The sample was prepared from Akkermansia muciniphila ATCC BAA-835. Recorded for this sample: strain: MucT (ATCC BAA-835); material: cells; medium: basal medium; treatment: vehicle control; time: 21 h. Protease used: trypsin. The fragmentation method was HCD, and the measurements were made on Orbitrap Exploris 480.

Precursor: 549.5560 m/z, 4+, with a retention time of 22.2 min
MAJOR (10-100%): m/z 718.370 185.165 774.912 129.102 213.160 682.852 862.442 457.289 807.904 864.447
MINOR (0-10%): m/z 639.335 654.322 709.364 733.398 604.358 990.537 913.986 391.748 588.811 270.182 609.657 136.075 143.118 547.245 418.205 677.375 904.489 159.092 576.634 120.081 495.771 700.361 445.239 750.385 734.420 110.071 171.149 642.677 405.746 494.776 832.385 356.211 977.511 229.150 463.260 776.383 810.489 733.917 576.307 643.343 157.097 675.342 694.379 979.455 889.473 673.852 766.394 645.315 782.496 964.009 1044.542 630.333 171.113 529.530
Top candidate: VGLVVIDEQHKFGVNQREK (90%)
Modifications: none | Chemical formula: C97H159N29O29 | Monoisotopic mass: 2194.1859 Da | Error: +4.1 ppm | Share of listed intensity explained: 18% | Bonds covered: 7 of 18 | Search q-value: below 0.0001 | Observed mass: 2194.195 Da | Order taken from the database: V1-G2, E8-K11, F12-K19
Fragment assignments:
- 977.51: y8+
- 750.39: y12++
- 807.90: y13++ +D
- 864.45: y14++ +I
- 576.63: y14+++
- 913.99: y15++ +V
- 609.66: y15+++
- 642.68: y16+++ +V
- 157.10: b2+ +VG
- 270.18: b3+ +L
- 129.10: a2+
- 110.07: H immonium
- 120.08: F immonium
Further peaks fit a co-eluting peptide: VLASTWKEEFPGRK/3 at m/z 549.97, with b2+ 213.16, y4+ 457.29, y5+ 604.36, y6+ 733.40, y7+ 862.44, y8+ 990.54, b9+ 1044.54